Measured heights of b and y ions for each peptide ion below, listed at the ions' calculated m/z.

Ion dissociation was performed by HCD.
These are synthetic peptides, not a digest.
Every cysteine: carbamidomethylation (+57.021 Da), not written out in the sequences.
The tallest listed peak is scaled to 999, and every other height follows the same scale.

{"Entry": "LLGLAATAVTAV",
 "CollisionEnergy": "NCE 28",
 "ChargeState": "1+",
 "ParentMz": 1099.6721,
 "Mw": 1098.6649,
 "masses": [189.123,227.175,284.197,290.171,389.239,397.281,460.277,468.318,539.355,561.324,632.361,640.403,703.398,711.440,810.508,816.483,873.504,911.556,982.593],
 "heights": [17,40,192,102,46,162,22,416,562,100,63,694,24,999,710,7,16,300,154],
 "annotation": ["y2","b2","b3","y3","y4","b4","y5","b5","b6","y6","y7","b7","y8","b8","b9","y9","y10","b10","b11"]}

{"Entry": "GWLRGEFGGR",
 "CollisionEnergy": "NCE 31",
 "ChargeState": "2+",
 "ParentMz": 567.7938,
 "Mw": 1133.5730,
 "masses": [175.119,232.140,244.108,289.162,357.192,389.701,436.230,446.243,513.293,539.283,565.273,570.315,622.294,699.357,846.426,903.447,960.469],
 "heights": [405,25,999,120,89,74,609,137,264,32,93,32,967,602,254,231,384],
 "annotation": ["y1","y2","b2","y3","b3","y7++","y4","y8++","b4","y9++","y5","b5","y6","b6","b7","b8","b9"]}

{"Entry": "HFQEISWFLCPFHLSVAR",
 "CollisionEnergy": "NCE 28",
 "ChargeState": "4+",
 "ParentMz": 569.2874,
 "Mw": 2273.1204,
 "masses": [175.119,228.138,246.156,271.622,285.135,328.164,341.703,345.224,362.855,371.680,400.550,413.193,415.238,432.257,449.573,463.764,511.599,542.236,543.779,545.341,600.321,655.320,673.856,682.399,742.352,766.895,810.411,829.468,926.521,1075.500,1086.551,1199.635],
 "heights": [52,9,28,42,153,32,77,11,16,165,28,97,59,102,45,549,39,738,932,139,735,404,999,160,413,270,251,50,777,76,123,50],
 "annotation": ["y1","y6+++","y2","b4++","b2","b5++","y6++","y3","y9+++","b6++","y10+++","b3","y7++","y4","y11+++","y8++","y12+++","b4","y9++","y5","y10++","b5","y11++","y6","b6","y12++","y13++","y7","y8","b8","y9","y10"]}

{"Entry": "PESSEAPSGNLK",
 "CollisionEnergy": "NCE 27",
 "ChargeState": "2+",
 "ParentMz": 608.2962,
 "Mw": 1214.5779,
 "masses": [147.113,227.103,260.197,314.135,374.240,401.167,431.261,518.293,530.209,559.770,601.246,615.346,686.383,785.331,815.426,902.458,956.396,989.490,1069.480,1118.532],
 "heights": [64,569,19,206,10,41,29,26,117,7,179,574,340,7,136,222,45,999,35,265],
 "annotation": ["y1","b2","y2","b3","y3","b4","y4","y5","b5","y11++","b6","y6","y7","b8","y8","y9","b10","y10","b11","y11"]}

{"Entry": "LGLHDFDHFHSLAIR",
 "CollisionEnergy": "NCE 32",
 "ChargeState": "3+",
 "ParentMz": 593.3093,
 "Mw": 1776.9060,
 "masses": [171.113,175.119,280.182,284.197,288.203,348.711,359.240,399.693,421.256,422.245,468.222,472.324,490.775,536.283,541.756,548.288,559.356,610.286,621.823,653.802,679.336,683.351,696.415,710.344,745.862,747.865,798.378,802.404,804.408,832.918,843.484,935.437,980.542,1082.505,1095.569,1242.638,1357.665],
 "heights": [114,280,14,15,42,525,128,5,112,178,204,218,420,105,32,69,999,59,181,40,517,36,749,14,33,360,182,4,37,98,205,121,64,81,31,37,27],
 "annotation": ["b2","y1","y5++","b3","y2","y6++","y3","b7++","b4","y7++","b8++","y4","y8++","b5","b9++","y9++","y5","b10++","y10++","b11++","y11++","b6","y6","b12++","b13++","y12++","b7","b14++","y13++","y14++","y7","b8","y8","b9","y9","y10","y11"]}